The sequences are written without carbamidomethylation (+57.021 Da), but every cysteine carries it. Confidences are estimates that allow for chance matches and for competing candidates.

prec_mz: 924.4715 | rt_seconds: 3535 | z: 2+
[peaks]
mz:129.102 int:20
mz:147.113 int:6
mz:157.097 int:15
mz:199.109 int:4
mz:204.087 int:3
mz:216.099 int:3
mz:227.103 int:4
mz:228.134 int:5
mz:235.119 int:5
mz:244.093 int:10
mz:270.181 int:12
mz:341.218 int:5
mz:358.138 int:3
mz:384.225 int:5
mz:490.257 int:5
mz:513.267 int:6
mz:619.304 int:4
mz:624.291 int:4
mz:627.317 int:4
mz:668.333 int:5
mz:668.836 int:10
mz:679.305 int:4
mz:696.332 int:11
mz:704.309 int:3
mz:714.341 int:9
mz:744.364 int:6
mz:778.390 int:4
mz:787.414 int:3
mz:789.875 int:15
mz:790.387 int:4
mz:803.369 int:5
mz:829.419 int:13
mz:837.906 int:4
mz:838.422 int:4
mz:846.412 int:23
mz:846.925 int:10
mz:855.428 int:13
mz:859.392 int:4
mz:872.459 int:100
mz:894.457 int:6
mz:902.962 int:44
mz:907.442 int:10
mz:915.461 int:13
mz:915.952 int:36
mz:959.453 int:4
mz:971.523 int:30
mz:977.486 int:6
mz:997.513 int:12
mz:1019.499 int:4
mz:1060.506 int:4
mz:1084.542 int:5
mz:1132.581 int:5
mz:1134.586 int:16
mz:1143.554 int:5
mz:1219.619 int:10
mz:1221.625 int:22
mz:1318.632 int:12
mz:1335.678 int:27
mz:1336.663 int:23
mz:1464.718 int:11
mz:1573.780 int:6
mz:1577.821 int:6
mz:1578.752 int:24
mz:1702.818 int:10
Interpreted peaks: 129.10: a1 | 147.11: y1 | 157.10: b1 | 216.10: internal SQ | 228.13: internal LN | 244.09: internal NE | 270.18: b2 | 358.14: internal NEN | 384.23: b3 | 490.26: y5 | 513.27: b4 | 619.30: y6 | 627.32: b5 | 668.33: y12(2+) | 696.33: b6-H2O | 714.34: b6 | 778.39: b14-H2O(2+) | 789.88: y14(2+) | 837.91: y15-NH3(2+) | 846.41: y15(2+) | 855.43: y8-NH3 | 859.39: b7-H2O | 872.46: y8 | 915.46: p-H2O(2+) | 915.95: p-NH3(2+) | 959.45: b8-NH3 | 971.52: y9 | 1134.59: y10 | 1221.63: y11 | 1318.63: y12-NH3 | 1335.68: y12 | 1464.72: y13 | 1573.78: b14 | 1578.75: y14
Suggested sequence: [Carbamyl]-LLNENSYVPREAGSQK, probability 99%
Molecular formula: C78H126N24O28 | Theoretical neutral mass: 1846.9173 Da | Precursor mass error: +6.0 ppm | Cleavages seen: 12 of 15 | Protein match: Transferrin receptor protein 1 (TFRC, P02786) | Organism: Homo sapiens | Observed mass: 1846.928 Da

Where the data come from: Species: Homo sapiens. Digestion: trypsin. Fragmentation | HCD.